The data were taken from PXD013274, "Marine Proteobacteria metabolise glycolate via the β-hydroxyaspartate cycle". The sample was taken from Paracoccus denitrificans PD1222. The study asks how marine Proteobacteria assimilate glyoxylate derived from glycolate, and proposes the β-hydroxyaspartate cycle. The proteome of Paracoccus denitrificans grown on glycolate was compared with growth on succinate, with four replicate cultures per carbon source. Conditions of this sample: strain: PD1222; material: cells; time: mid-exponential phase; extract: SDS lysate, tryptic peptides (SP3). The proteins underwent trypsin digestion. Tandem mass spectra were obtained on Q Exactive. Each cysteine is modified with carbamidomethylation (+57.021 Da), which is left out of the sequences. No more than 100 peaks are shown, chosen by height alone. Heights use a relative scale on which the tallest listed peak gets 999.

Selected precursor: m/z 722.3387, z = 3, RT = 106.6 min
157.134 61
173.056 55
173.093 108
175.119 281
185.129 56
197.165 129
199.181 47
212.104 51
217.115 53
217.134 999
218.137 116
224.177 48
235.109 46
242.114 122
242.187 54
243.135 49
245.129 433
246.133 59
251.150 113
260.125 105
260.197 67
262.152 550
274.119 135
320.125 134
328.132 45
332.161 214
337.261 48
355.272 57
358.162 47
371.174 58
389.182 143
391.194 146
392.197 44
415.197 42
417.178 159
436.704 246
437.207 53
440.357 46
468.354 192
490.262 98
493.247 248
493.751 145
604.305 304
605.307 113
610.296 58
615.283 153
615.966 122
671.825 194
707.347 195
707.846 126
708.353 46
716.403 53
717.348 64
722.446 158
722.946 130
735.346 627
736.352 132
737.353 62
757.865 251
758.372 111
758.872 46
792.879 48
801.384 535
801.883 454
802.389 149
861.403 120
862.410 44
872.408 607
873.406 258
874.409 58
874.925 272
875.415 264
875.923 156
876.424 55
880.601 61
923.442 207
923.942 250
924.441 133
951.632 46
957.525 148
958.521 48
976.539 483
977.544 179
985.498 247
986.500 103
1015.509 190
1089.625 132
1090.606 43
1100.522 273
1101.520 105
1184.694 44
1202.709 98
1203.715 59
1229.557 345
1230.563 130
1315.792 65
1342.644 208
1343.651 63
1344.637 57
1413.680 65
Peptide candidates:
- GDFPFSTALEDIHMNVESR (0.99)
Modified residues: none | Molecular formula: C94H141N25O32S | Theoretical neutral mass: 2163.9895 Da | Intensity explained: 76% | Bonds covered: 17 of 18 | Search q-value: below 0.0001 | From protein: Argininosuccinate lyase (argH, A1B3M0) | Protein positions: 80-98 | Species: Paracoccus denitrificans | Order taken from the database: G1-D2
Explained peaks: internal-FP-CO = 217.134, y6 = 735.346, y7 = 872.408, y2 = 262.152, y14++ = 801.384, y14++ iso1 = 801.883, internal-FP = 245.129, y10 = 1229.557, y5 = 604.305, y1 = 175.119, y9 = 1100.522, y15++ = 874.925, y7 iso1 = 873.406, y13++ = 757.865, y16++ iso1 = 923.942, y8++ = 493.247, y8 = 985.498, y7++ = 436.704, internal-PFS = 332.161, y11 = 1342.644, y16++ = 923.442, y12++ = 707.347, y11++ = 671.825, b4 = 417.178, y10++ = 615.283, y14++ iso2 = 802.389, y3 = 391.194, y8++ iso1 = 493.751, a4 = 389.182, b3 = 320.125, y16++ iso2 = 924.441, y6 iso1 = 736.352, y10 iso1 = 1230.563, y12++ iso1 = 707.846, y16+++ = 615.966, internal-STA-H2O = 242.114, internal-FP-CO iso1 = 218.137, y5 iso1 = 605.307, internal-IH = 251.150, y13++ iso1 = 758.372, internal-TA = 173.093, internal-STA = 260.125, y9 iso1 = 1101.520, y8 iso1 = 986.500, y4 = 490.262, y12 = 1413.680, y11 iso1 = 1343.651, y6 iso2 = 737.353, internal-AL-CO = 157.134, internal-FP iso1 = 246.133, y7 iso2 = 874.409, internal-AL = 185.129, b2 = 173.056, y7++ iso1 = 437.207, internal-LE = 243.135, y14-NH3++ = 792.879, internal-LED = 358.162, y13++ iso2 = 758.872, y12++ iso2 = 708.353, internal-FS = 235.109, internal-FPF = 392.197
Looks chimeric with: KLILPYLDLDLK (2+), giving b2 = 242.187, y2 = 260.197, b3 = 355.272, b4 = 468.354, y8 = 976.539, y9 = 1089.625, b10 = 1184.694, y10 = 1202.709, y11 = 1315.792